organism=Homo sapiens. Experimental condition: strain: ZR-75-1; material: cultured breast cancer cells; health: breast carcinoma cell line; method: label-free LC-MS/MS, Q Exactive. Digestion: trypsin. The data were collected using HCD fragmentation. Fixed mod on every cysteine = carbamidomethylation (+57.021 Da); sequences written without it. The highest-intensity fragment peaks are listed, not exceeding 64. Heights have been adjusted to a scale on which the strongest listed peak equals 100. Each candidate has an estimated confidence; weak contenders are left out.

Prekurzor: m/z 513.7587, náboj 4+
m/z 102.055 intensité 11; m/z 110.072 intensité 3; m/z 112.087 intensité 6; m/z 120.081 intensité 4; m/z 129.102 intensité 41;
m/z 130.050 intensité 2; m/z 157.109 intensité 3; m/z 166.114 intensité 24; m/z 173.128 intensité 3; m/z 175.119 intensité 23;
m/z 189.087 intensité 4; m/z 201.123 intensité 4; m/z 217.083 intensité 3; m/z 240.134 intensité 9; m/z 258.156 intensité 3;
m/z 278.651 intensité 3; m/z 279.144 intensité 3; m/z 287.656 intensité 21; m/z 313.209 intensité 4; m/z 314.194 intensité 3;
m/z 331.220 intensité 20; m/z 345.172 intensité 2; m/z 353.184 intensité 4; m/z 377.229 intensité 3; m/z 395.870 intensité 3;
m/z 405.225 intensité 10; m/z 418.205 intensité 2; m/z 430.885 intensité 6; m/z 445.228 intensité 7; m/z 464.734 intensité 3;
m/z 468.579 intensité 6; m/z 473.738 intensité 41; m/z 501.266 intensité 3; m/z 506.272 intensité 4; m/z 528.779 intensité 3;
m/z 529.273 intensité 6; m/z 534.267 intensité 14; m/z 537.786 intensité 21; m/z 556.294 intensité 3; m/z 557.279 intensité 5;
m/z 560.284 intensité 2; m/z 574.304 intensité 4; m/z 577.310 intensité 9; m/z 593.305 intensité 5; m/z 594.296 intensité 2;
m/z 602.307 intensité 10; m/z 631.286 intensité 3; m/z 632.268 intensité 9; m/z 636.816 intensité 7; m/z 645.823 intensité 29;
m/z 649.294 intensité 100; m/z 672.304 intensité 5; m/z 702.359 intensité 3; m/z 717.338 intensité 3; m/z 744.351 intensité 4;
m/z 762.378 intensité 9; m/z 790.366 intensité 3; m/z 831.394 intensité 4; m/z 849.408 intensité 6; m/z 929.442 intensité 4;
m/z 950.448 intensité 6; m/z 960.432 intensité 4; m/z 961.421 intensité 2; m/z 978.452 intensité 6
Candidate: RTFEDISEKGSLDQDRR
Reliability: 0.99
Alternative assignments: nothing close
Modified residues: none
Explained intensity: 83%
Backbone bonds with an ion: 13 of 16
Protein match: Glutathione synthetase (GSS, P48637)
Measured neutral mass: 2051.006 Da
Order taken from the database: R1-T2, S11-L12, Q14-D15
Peak annotations:
102.055 immonium E
112.087 immonium R-NH3
120.081 immonium F
157.109 y1-H2O
166.114 y2^2+
173.128 internal-IS-CO
175.119 y1
189.087 internal-SE-CO
201.123 internal-IS
217.083 internal-SE
258.156 b2
278.651 y4-H2O^2+
279.144 y4-NH3^2+
287.656 y4^2+
313.209 y2-H2O
314.194 y2-NH3
331.220 y2
345.172 y5^2+
377.229 a3
405.225 b3
430.885 y11^3+
445.228 y7^2+
464.734 y8-H2O^2+
468.579 y12^3+
473.738 y8^2+
506.272 a4
528.779 y9-H2O^2+
529.273 y9-NH3^2+
534.267 b4
537.786 y9^2+
556.294 y4-H2O
557.279 y4-NH3
574.304 y4
593.305 y10-H2O^2+
602.307 y10^2+
631.286 b5-H2O
632.268 b5-NH3
636.816 y11-H2O^2+
645.823 y11^2+
649.294 b5
672.304 y5-NH3
702.359 y12^2+
762.378 b6
831.394 b7-H2O
849.408 b7
929.442 y8-NH3
961.421 b8-NH3
978.452 b8